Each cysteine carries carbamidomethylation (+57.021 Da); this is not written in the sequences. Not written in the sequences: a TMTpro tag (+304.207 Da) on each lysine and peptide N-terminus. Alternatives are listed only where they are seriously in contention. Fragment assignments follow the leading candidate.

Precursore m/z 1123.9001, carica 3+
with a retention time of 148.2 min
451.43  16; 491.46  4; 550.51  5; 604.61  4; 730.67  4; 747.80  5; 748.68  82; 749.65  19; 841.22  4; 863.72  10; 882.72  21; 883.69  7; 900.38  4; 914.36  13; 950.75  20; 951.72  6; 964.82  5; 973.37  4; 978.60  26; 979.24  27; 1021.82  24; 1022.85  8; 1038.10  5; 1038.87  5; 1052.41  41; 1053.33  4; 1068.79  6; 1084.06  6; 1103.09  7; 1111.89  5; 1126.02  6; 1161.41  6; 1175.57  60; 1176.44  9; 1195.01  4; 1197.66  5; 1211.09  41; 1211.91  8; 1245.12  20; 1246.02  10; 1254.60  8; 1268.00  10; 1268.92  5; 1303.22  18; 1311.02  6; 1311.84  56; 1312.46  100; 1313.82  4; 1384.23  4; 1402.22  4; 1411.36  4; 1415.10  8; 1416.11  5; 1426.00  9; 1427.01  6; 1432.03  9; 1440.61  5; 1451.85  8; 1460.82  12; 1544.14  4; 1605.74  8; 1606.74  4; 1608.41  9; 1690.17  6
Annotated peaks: 451.43 is y1 +K, 550.51 is y2 +V, 748.68 is y4 +PT, 863.72 is y5 +D, 950.75 is y6 +S, 1021.82 is y7 +A, 1268.00 is y9 +FV, 1415.10 is y10 +F, 1544.14 is y11 +E, 841.22 is y12(2+) +H, 973.37 is y14(2+) +TY, 1440.61 is y22(2+), 491.46 is b1 +W, 604.61 is b2 +I, 882.72 is b4 +YD, 1068.79 is b6 +GE, 1426.00 is b9 +LED, 914.36 is b12(2+) +TYH, 978.60 is b13(2+) +E, 1052.41 is b14(2+) +F, 1311.84 is b19(2+), 883.69 is b4 iso1, 951.72 is y6 iso1, 1022.85 is y7 iso1, 1268.92 is y9 iso1, 1416.11 is y10 iso1, 1427.01 is b9 iso1
Putative peptide: WIYDGELEDTYHEFFVASDPTVK
Assignment confidence: 99%
Not ruled out: none
PTMs: only the fixed ones; Calculated mass: 3368.6738 Da; Precursor mass error: +1.4 ppm; Protein: Gamma-tubulin complex component 3 (TUBGCP3, Q96CW5); Location: 433-455; Protein's organism: Homo sapiens; Residues whose order the peaks leave open: Y3-D4, G5-E6, L7-D9, T10-Y11, F15-V16, P20-T21

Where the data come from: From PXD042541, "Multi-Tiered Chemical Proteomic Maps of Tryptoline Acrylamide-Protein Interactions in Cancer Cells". The sample originates from Homo sapiens. Sample conditions: strain: Ramos; material: cells. Digested with trypsin. The method of fragmentation was CID. Expect fragment mass errors of up to 0.5 m/z.